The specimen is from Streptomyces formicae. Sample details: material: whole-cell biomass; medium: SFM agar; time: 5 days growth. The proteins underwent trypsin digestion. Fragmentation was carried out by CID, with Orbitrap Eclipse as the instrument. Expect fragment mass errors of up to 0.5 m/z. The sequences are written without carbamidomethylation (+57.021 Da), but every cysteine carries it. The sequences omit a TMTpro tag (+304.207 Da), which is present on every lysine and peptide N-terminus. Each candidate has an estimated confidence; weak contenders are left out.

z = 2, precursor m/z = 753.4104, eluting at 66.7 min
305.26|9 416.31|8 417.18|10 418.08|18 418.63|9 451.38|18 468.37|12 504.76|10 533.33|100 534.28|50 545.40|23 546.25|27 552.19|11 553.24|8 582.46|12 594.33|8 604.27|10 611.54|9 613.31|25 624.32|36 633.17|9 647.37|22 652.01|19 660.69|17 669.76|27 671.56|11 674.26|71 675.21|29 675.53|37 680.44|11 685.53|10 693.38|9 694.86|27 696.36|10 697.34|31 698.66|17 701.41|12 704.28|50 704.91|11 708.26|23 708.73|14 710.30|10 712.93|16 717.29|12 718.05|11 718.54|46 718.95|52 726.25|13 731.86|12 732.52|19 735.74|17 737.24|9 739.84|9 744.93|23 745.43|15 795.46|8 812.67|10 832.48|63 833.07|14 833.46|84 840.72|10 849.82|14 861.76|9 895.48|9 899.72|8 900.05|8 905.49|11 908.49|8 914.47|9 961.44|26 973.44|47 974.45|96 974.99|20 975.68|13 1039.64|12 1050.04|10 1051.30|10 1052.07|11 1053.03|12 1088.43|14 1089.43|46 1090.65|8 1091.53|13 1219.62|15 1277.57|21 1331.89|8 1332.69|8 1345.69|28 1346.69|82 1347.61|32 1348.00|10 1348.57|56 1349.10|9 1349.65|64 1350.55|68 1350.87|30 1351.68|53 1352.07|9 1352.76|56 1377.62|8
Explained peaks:
  416.31 y3
  545.40 y4
  674.26 y5
  973.44 y8
  1088.43 y9
  418.08 b1
  533.33 b2
  717.29 b4
  832.48 b5
  961.44 b6
  1331.89 b9
  675.21 y5 13C
  1332.69 b9 13C
Proposed peptide: LDLADEEQLR (prob. 0.90)
Modified residues: only the fixed ones; Chemical formula: C58[13C]7H109N15[15N]2O23; Explained intensity: 19%; Cleavages seen: 7 of 9; Protein match: Acyl-CoA synthetase (NDP forming) (KY5_5978, A0A291QHK5); Taxon: Streptomyces formicae; Neutral mass: 1504.806 Da